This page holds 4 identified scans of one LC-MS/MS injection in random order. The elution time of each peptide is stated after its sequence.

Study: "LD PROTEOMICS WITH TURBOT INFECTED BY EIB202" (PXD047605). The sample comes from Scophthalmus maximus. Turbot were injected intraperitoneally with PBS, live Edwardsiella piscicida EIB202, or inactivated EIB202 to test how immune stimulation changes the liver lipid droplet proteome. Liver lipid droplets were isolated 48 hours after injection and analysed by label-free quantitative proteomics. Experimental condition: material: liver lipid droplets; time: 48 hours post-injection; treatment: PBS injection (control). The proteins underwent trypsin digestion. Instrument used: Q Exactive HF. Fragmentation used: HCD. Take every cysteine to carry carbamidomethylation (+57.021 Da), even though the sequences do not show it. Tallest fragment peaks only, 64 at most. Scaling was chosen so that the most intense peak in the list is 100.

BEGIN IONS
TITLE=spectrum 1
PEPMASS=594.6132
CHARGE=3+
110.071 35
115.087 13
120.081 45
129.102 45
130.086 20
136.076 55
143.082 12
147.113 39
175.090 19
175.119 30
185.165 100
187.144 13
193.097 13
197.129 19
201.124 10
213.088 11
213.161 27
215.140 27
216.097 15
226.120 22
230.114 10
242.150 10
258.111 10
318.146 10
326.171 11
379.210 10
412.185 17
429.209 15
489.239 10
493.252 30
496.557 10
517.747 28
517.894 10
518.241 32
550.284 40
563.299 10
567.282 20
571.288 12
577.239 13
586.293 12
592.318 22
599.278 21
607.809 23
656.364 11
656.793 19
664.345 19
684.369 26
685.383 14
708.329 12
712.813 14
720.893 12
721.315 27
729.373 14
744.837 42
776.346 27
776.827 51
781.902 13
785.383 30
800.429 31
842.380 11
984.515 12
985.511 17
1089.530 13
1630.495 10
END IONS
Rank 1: VLQEDYGTM(ox)HVNFGR
Confidence: 99%
Peak assignments:
- 175.119: y1
- 379.210: y3
- 493.252: y4
- 592.318: y5
- 489.239: y8(2+)
- 517.747: y9(2+)
- 599.278: y10(2+)
- 656.793: y11(2+)
- 721.315: y12(2+)
- 213.161: b2
- 776.346: y13-H2O(2+)
- 776.827: y13-NH3(2+)
- 567.282: b5-H2O
- 185.165: a2
- 230.114: int QE-CO
- 242.150: int LQ
- 258.111: int QE
- 110.071: Imm-H
- 120.081: Imm-F
- 136.076: Imm-Y
tR = 22.5 min

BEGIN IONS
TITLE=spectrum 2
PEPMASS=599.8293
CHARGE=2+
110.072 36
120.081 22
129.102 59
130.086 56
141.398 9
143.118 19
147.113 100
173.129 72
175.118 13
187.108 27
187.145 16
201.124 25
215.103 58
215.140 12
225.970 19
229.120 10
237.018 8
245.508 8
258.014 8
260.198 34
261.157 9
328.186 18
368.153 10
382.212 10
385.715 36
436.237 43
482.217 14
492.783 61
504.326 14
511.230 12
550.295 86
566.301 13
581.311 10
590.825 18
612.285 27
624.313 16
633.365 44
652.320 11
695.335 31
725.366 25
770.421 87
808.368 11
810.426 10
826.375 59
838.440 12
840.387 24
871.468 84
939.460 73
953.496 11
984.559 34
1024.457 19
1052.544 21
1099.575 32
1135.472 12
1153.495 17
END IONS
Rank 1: VDLTHEMLLK
Confidence: 99%
Peak assignments:
- 147.113: y1
- 260.198: y2
- 504.326: y4
- 633.365: y5
- 770.421: y6
- 385.715: y6(2+)
- 871.468: y7
- 436.237: y7(2+)
- 984.559: y8
- 492.783: y8(2+)
- 1099.575: y9
- 550.295: y9(2+)
- 215.103: b2
- 328.186: b3
- 566.301: b5
- 695.335: b6
- 826.375: b7
- 939.460: b8
- 1052.544: b9
- 129.102: y1-H2O
- 130.086: y1-NH3
- 808.368: b7-H2O
- 187.108: a2
- 590.825: parent-H2O(2+)
- 187.145: int LT-CO
- 201.124: int DL-CO
- 215.140: int LT
- 229.120: int DL
- 511.230: int HEML
- 110.072: Imm-H
tR = 60.3 min

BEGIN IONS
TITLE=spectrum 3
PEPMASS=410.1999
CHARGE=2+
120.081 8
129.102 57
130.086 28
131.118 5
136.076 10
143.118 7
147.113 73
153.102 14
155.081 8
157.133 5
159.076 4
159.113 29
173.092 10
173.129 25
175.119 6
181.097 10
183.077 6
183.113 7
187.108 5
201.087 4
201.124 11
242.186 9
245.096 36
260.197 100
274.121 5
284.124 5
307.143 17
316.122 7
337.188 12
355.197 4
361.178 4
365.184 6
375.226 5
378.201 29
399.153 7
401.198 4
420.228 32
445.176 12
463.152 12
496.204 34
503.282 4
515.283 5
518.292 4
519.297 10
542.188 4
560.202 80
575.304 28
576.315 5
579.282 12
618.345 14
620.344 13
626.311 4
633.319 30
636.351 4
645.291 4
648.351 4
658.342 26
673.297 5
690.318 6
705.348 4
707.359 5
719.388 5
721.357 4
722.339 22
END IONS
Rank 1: PM(ox)AEDIK
Confidence: 98%
Peak assignments:
- 147.113: y1
- 260.197: y2
- 375.226: y3
- 575.304: y5
- 722.339: y6
- 245.096: b2
- 445.176: b4
- 560.202: b5
- 129.102: y1-H2O
- 130.086: y1-NH3
- 242.186: y2-H2O
- 658.342: y6-CH4SO
- 181.097: b2-CH4SO
- 496.204: b5-CH4SO
- 542.188: b5-H2O
- 378.201: parent-CH4SO(2+)
- 401.198: parent-H2O(2+)
- 173.092: int AE-CO
- 183.077: int AE-H2O
- 201.087: int AE
- 463.152: int M(ox)AED
tR = 8.4 min

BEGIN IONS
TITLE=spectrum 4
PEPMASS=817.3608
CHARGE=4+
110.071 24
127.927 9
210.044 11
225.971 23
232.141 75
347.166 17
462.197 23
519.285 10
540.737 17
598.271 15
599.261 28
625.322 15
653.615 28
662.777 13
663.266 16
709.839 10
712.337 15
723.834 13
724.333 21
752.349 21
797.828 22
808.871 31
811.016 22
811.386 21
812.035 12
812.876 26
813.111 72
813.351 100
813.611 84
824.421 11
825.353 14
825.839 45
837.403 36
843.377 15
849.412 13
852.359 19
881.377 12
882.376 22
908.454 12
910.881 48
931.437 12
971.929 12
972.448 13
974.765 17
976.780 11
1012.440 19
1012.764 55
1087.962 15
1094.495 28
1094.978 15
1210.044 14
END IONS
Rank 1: WRPGQPDAWTNHGLGPGDEDCAHLHN(deam)DGR
Confidence: 98%
Peak assignments:
- 232.141: y2
- 347.166: y3
- 462.197: y4
- 599.261: y5
- 712.337: y6
- 849.412: y7
- 540.737: y9(2+)
- 662.777: y11(2+)
- 825.839: y15(2+)
- 882.376: y16(2+)
- 910.881: y17(2+)
- 881.377: y24(3+)
- 625.322: b5
- 837.403: b7
- 908.454: b8
- 1094.495: b9
- 723.834: b12(2+)
- 752.349: b13(2+)
- 852.359: b23(3+)
- 1012.440: b27(3+)
- 813.111: parent-NH3(4+)
- 110.071: Imm-H
- 724.333: b12(2+) iso1
tR = 25.9 min